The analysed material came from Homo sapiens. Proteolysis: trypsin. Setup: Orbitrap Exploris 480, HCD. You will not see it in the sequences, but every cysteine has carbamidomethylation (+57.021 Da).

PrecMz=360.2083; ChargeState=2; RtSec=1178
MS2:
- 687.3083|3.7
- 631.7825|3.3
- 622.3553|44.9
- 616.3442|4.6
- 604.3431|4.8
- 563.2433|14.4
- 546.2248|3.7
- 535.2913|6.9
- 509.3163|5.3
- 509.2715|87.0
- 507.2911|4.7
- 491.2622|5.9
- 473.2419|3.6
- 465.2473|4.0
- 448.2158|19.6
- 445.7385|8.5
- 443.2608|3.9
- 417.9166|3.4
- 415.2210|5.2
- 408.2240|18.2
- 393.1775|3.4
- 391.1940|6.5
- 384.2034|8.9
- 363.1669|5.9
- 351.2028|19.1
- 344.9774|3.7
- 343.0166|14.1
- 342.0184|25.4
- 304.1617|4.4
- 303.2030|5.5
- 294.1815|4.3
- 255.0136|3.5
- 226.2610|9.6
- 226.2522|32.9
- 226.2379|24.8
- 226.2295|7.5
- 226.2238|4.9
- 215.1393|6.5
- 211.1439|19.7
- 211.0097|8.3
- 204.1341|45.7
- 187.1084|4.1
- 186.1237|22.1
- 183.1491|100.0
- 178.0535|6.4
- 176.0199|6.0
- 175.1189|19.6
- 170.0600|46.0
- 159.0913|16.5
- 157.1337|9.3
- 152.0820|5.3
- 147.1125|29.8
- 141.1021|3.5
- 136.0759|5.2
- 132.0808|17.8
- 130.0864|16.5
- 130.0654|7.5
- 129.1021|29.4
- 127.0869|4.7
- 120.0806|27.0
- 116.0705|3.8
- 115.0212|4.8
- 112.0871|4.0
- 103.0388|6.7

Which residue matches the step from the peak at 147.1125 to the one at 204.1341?
The distance between the peaks is 57.0216, which fits the residue mass of glycine (G), 57.0215.

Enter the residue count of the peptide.
Length: 7 residues.

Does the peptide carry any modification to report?
No, none to report.

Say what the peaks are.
{"147.1125": "y1 +K", "204.1341": "y2 +G", "351.2028": "y3 +F", "408.2240": "y4 +G", "509.2715": "y5 +T", "622.3553": "y6 +I", "211.1439": "b2 +PI", "129.1021": "y1-H2O", "130.0864": "y1-NH3", "186.1237": "y2-H2O", "187.1084": "y2-NH3", "391.1940": "y4-NH3", "491.2622": "y5-H2O", "604.3431": "y6-H2O", "294.1815": "b3-H2O", "183.1491": "a2", "215.1393": "IT internal", "363.1669": "TGFG internal", "120.0806": "Imm-F"}

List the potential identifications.
  PITGFGK (confidence 99%)